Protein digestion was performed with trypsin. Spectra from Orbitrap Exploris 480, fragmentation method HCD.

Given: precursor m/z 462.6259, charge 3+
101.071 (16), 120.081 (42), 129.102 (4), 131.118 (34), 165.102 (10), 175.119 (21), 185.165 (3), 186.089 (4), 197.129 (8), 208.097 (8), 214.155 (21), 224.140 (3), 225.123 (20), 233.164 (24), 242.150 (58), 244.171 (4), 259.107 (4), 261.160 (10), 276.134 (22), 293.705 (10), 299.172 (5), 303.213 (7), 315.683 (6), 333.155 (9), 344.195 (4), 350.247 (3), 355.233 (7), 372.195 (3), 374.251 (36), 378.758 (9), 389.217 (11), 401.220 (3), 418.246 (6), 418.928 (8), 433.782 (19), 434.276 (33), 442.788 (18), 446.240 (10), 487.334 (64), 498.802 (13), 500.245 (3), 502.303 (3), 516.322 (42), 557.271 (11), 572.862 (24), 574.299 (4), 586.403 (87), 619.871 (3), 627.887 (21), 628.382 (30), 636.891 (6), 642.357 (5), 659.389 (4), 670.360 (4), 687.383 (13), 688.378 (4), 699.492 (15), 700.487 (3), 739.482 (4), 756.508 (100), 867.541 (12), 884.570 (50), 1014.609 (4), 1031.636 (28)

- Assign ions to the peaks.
  - y1 +R, 175.119
- y2 +K, 303.213
- y3 +A, 374.251
- y4 +I, 487.334
- y4++, 244.171
- y5 +V, 586.403
- y5++, 293.705
- y6 +I, 699.492
- y6++, 350.247
- y7 +G, 756.508
- y7++, 378.758
- y8 +Q, 884.570
- y8++, 442.788
- y9 +F, 1031.636
- y9++, 516.322
- y10++ +I, 572.862
- y11++ +Q, 636.891
- b2 +IQ, 242.150
- b3 +I, 355.233
- b4 +F, 502.303
- b6 +QG, 687.383
- y7-NH3, 739.482
- y8-NH3, 867.541
- y8-NH3++, 434.276
- y9-NH3, 1014.609
- y11-NH3++, 628.382
- b2-H2O, 224.140
- b2-NH3, 225.123
- b6-NH3, 670.360
- a2, 214.155
- a6, 659.389
- internal QG, 186.089
- internal IF-CO, 233.164
- internal IF, 261.160
- internal FQ, 276.134
- internal QGI, 299.172
- internal FQG, 333.155
- internal QIF, 389.217
- internal IFQG, 446.240
- immonium Q, 101.071
- immonium F, 120.081

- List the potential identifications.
  IQIFQGIVIAKR (confidence 99%)

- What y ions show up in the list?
  y1, y2, y3, y4, y5, y6, y7, y8, y9, y10 and y11.

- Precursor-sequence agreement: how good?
  That is an error of +0.3 ppm, since the calculated m/z is 462.6258.

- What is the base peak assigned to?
  The m/z 756.508 peak is y7, meaning the last 7 residues (GIVIAKR), charge 1+.

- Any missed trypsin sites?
  1, on the C-terminal side of K11.